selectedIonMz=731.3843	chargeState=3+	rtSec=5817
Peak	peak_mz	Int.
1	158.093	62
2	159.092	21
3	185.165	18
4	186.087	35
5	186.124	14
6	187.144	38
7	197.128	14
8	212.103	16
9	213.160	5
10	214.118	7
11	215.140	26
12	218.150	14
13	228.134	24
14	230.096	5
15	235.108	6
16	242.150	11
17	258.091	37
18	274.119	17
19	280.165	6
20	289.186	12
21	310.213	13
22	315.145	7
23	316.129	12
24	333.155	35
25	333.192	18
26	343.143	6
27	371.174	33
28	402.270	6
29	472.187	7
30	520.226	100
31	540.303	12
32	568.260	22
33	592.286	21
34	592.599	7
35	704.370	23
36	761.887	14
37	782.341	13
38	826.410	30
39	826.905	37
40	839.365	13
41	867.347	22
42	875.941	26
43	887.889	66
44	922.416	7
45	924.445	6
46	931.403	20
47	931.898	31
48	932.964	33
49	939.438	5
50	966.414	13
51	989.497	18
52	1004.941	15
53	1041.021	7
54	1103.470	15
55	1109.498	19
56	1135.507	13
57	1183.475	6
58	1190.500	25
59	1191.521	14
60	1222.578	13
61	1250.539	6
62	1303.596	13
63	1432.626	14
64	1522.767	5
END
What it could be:
- LTINVEDVNDNRPYFLAAK (99%)
Elemental formula: C98H154N26O31 | Monoisotopic mass: 2191.1273 Da | Mass error: +1.7 ppm | Bond coverage: 10 of 18 | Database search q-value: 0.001 | Specificity: one end was not made by the enzyme | Order not shown by the fragments: L1-T2, V8-D10, N11-F15, A18-K19
Assigned peaks: 187.144 -> a2+; 197.128 -> b2-H2O+; 215.140 -> b2+; 218.150 -> y2+; 289.186 -> y3+; 310.213 -> b3-H2O+; 402.270 -> y4+; 540.303 -> y9++; 704.370 -> y12++; 761.887 -> y13++; 826.410 -> y14++; 826.905 -> y14++ 13C; 875.941 -> y15++; 924.445 -> y16-NH3++; 932.964 -> y16++; 989.497 -> y17++; 1522.767 -> y13+

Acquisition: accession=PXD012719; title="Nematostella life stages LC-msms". Biological source: Nematostella vectensis. Enzyme used for proteolysis: trypsin. The instrument in this experiment was Q Exactive; ions were fragmented by HCD.